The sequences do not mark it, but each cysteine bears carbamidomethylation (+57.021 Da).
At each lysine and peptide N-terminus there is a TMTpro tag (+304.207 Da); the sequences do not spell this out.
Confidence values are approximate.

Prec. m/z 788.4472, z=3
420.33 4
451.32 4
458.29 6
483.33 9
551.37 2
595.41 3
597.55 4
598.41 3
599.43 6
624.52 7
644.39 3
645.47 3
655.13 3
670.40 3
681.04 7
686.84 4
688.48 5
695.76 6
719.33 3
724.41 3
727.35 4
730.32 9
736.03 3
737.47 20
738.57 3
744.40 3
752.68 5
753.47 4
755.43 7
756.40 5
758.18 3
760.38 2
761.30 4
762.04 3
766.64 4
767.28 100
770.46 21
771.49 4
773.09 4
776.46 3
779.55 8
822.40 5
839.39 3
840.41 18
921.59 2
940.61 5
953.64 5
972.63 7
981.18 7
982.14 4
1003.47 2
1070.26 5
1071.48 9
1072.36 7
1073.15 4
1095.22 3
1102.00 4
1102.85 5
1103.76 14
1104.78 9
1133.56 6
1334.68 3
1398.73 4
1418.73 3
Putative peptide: DLKPANILVM[+15.9949]GEGPER (confident, 99%)
Mods: oxidation on M10
Molecular formula: C91[13C]14H177N23[15N]4O31S
Cleavages seen: 7 of 15
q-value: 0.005
Neutral mass: 2362.320 Da
Fragment assignments:
420.33,b1
458.29,y4
483.33,b3²⁺
644.39,y6
737.47,b8²⁺
953.64,b12²⁺
972.63,y15²⁺
1003.47,y9
1095.22,b15²⁺
1398.73,y13

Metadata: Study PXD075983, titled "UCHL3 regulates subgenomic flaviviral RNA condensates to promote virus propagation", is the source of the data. The sample material stems from Homo sapiens. Sample conditions: strain: HEK293; material: streptavidin pulldown of cell lysate; extract: biotinylated proteins (BASU proximity labelling, streptavidin enrichment); mixed conditions: ZIKV sfRNA-BoxB or control RNA motif, Zika virus or mock infection. Proteins were subjected to digestion with trypsin. Spectra were acquired by CID fragmentation; the instrument was Q Exactive HF. Expect fragment mass errors of up to 0.5 m/z.